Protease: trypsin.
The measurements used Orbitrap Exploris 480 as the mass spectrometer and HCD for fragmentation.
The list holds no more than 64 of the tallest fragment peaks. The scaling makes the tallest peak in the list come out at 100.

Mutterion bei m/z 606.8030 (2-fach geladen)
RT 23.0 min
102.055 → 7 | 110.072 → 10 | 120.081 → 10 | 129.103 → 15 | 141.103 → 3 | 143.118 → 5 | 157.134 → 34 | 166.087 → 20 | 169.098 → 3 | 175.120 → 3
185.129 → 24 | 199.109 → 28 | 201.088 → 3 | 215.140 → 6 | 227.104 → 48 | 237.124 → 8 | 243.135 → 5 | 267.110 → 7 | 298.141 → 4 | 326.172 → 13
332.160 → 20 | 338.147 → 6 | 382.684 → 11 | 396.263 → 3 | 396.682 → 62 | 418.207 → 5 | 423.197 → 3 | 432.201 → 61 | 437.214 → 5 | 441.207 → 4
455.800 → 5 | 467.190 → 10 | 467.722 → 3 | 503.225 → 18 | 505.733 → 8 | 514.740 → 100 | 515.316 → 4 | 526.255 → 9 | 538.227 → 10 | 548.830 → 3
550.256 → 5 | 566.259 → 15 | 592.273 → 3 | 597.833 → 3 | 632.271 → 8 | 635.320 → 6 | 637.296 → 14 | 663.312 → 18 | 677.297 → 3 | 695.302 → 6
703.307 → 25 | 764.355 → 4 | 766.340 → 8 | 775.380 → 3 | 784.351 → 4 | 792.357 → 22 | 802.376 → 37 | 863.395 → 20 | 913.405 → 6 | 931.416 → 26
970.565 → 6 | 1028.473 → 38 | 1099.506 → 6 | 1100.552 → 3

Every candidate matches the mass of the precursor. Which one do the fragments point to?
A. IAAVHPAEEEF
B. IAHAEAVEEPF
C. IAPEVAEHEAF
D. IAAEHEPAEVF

IAPEVAEHEAF, labeled C. b and y ions with a match: 6 for A, 6 for B, 12 for C and 6 for D.

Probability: 99%
Interpreted peaks:
m/z 102.055: E immonium
m/z 110.072: H immonium
m/z 120.081: F immonium
m/z 141.103: AP-CO internal
m/z 157.134: a_2
m/z 166.087: y_1
m/z 169.098: AP internal
m/z 185.129: b_2
m/z 199.109: PE-CO internal
m/z 201.088: AE internal
m/z 227.104: PE internal
m/z 237.124: y_2
m/z 267.110: EH internal
m/z 298.141: APE internal
m/z 326.172: PEV internal
m/z 338.147: AEH internal
m/z 437.214: VAEH internal
m/z 467.190: AEHE internal
m/z 503.225: y_4
m/z 505.733: y_9-H2O++
m/z 514.740: y_9++
m/z 526.255: PEVAE internal
m/z 550.256: y_10++
m/z 632.271: y_5
m/z 663.312: PEVAEH internal
m/z 703.307: y_6
m/z 802.376: y_7
m/z 913.405: y_8-H2O
m/z 931.416: y_8
m/z 1028.473: y_9
m/z 1099.506: y_10